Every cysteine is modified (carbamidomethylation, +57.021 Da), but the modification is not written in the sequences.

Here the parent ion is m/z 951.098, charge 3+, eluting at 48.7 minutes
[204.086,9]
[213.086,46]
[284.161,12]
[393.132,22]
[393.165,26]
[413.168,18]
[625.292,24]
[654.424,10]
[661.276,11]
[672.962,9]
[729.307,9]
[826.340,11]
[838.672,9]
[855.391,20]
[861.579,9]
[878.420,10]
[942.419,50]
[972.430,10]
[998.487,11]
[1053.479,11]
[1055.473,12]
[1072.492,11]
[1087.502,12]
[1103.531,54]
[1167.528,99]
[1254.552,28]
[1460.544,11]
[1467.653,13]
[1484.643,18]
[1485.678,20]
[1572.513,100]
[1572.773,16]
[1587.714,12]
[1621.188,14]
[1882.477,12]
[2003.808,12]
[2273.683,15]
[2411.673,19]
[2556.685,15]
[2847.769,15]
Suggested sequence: (+42.01)-ASPDVGMAYHTPSQISPQSGNM(+15.99)TTSTK
P(correct): 0.60
Measured neutral mass: 2850.272 Da
Fragment ions:
[204.086,9] <?>
[213.086,46] <?>
[284.161,12] <?>
[393.132,22] <?>
[393.165,26] <?>
[413.168,18] <b4>
[625.292,24] <?>
[654.424,10] <?>
[661.276,11] <?>
[672.962,9] <?>
[729.307,9] <?>
[826.340,11] <?>
[838.672,9] <?>
[855.391,20] <y8>
[861.579,9] <?>
[878.420,10] <y9-CH4SO>
[942.419,50] <y9>
[972.430,10] <?>
[998.487,11] <?>
[1053.479,11] <?>
[1055.473,12] <?>
[1072.492,11] <?>
[1087.502,12] <?>
[1103.531,54] <y11-CH4SO>
[1167.528,99] <y11>
[1254.552,28] <y12>
[1460.544,11] <?>
[1467.653,13] <?>
[1484.643,18] <b14>
[1485.678,20] <?>
[1572.513,100] <?>
[1572.773,16] <?>
[1587.714,12] <?>
[1621.188,14] <?>
[1882.477,12] <?>
[2003.808,12] <?>
[2273.683,15] <?>
[2411.673,19] <?>
[2556.685,15] <?>
[2847.769,15] <?>

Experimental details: Sampled organism(s): Schistosoma mansoni. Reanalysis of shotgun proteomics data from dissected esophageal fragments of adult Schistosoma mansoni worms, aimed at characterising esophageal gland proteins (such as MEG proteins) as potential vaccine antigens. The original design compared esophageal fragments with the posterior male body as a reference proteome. Recorded for this sample: material: esophageal fragment of adult worm; time: adult, 45 days after mouse infection. Proteins were subjected to digestion with trypsin. MS instrument: Q Exactive HF.